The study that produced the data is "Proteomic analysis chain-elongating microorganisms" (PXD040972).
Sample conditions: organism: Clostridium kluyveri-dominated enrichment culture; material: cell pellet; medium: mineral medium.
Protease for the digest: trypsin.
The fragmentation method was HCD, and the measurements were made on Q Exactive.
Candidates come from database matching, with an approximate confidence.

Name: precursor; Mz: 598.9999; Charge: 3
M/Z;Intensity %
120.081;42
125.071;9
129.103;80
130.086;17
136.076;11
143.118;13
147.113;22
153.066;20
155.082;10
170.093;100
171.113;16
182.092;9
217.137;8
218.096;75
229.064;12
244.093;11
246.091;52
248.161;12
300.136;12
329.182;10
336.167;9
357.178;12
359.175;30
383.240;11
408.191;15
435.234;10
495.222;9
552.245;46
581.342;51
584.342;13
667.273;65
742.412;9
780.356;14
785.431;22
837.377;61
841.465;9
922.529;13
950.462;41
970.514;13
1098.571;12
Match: VKDAGIIGAGGAGFPTHVK
Estimated probability: 90%
Modifications: none
Formula: C81H131N23O23
Precursor mass error: -0.5 ppm
Share of listed intensity explained: 32%
Backbone bonds with an ion: 7 of 18
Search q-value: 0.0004
Neutral mass: 1793.978 Da
Order not fixed by the main ion series: V1-I6, G8-A9, G10-A12, G13-F14, P15-T16, H17-V18
Peak assignments: {"147.113": "y1", "383.240": "y3", "581.342": "y5", "785.431": "y7", "970.514": "y10", "1098.571": "y12", "584.342": "b6", "129.103": "y1-H2O", "130.086": "y1-NH3", "244.093": "int. DAG", "336.167": "int. PTH", "357.178": "int. DAGI", "435.234": "int. PTHV", "120.081": "imm. F"}